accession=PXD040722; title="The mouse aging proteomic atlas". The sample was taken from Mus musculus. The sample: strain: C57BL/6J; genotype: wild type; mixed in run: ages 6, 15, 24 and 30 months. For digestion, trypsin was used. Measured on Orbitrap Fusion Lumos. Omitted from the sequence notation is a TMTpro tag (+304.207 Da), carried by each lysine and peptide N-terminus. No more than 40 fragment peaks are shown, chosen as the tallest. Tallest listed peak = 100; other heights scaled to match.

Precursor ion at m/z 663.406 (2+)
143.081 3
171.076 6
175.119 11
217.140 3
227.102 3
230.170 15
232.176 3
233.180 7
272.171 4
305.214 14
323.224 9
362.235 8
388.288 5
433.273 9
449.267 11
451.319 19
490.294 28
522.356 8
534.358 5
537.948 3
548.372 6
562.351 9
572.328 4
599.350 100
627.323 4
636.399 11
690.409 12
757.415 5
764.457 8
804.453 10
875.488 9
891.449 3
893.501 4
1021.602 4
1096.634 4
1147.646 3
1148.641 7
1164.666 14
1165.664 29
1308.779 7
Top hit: GSIQNAK - 0.99
Molecular formula: C45[13C]14H102N12[15N]4O17
Monoisotopic mass: 1324.7960 Da
Explained intensity: 29%
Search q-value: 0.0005
Precursor neutral mass: 1324.797 Da
Residues the ladder does not order: none
Peak identities:
ion	m/z
intact tag	305.21
b1	362.24
b2	449.27
y1	451.32
y2	522.36
a3	534.36
b3	562.35
y3	636.40
b4	690.41
y4	764.46
b5	804.45
b6	875.49